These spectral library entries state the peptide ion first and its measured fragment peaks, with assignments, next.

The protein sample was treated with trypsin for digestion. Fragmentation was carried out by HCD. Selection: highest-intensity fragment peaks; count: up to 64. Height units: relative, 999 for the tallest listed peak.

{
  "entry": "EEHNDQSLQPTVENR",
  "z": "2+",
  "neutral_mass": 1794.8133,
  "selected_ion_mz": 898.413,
  "msms": [[110.0715, 203, "imm H"], [170.8965, 71], [172.3382, 69], [175.1187, 59, "y1"], [213.2295, 61], [252.1084, 66, "int HN"], [289.1603, 157, "y2"], [295.6282, 65], [378.1377, 140, "b3-H2O"], [396.1505, 140, "b3"], [418.2025, 165, "y3"], [607.2099, 102, "b5-H2O"], [625.2243, 138, "b5"], [715.3699, 999, "y6"], [753.2834, 81, "b6"], [760.8720, 73, "y13-NH3++"], [769.3695, 430, "y13++"], [770.4575, 224], [822.2900, 112, "b7-H2O"], [826.3973, 81, "y7-NH3"], [843.4238, 291, "y7"], [844.4389, 104], [880.8953, 101], [881.3721, 127], [889.4070, 323, "p-H2O++"], [889.8950, 181, "p-NH3++"], [935.3831, 105, "b8-H2O"], [953.3889, 112, "b8"], [956.5095, 165, "y8"], [1043.5377, 293, "y9"], [1063.4473, 109, "b9-H2O"], [1064.4431, 118, "b9-NH3"], [1081.4427, 276, "b9"], [1082.4731, 107], [1171.5931, 180, "y10"], [1286.6357, 159, "y11"], [1287.6135, 75], [1400.6633, 295, "y12"]]
}
Estimated confidence: 99%

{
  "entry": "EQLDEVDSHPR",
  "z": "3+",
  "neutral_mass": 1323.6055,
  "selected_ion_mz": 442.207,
  "msms": [[102.0550, 108, "a1"], [110.0714, 276, "imm H"], [115.0870, 69], [120.0807, 112], [129.0659, 270], [129.1022, 459], [130.0862, 395], [131.1179, 171], [136.0755, 999], [147.1126, 721], [175.1188, 189, "y1"], [197.1040, 89], [200.1395, 75], [201.1235, 123], [208.0719, 109], [212.1030, 73], [217.0817, 96], [223.1071, 207], [225.0983, 501], [225.1225, 74], [229.1187, 112], [230.1144, 117, "a2"], [240.0970, 218, "b2-H2O"], [245.0765, 214], [260.1963, 201], [268.1652, 87], [272.1705, 276, "y2"], [286.1401, 81], [306.1486, 74, "y5++"], [307.1433, 255], [310.1763, 91], [311.1786, 112], [328.1950, 404], [329.1819, 69], [355.6823, 88, "y6++"], [397.1487, 104], [398.2389, 278], [399.2240, 125], [406.2134, 125], [411.1975, 76, "y7-H2O++"], [415.2326, 86], [424.2405, 70], [425.2482, 131], [434.2363, 185], [477.7158, 82, "y8++"], [486.3641, 78], [496.2606, 190, "y4"], [510.2292, 234], [519.3000, 78], [595.3195, 84], [611.2878, 330, "y5"], [623.3129, 328], [633.3430, 156], [639.3515, 108], [640.3576, 242], [641.3591, 252], [658.4128, 268], [710.3588, 156, "y6"], [720.3696, 270], [751.3938, 133], [752.3880, 240], [769.4200, 181], [839.3990, 73, "y7"], [954.4302, 88, "y8"]]
}
Estimated confidence: 99%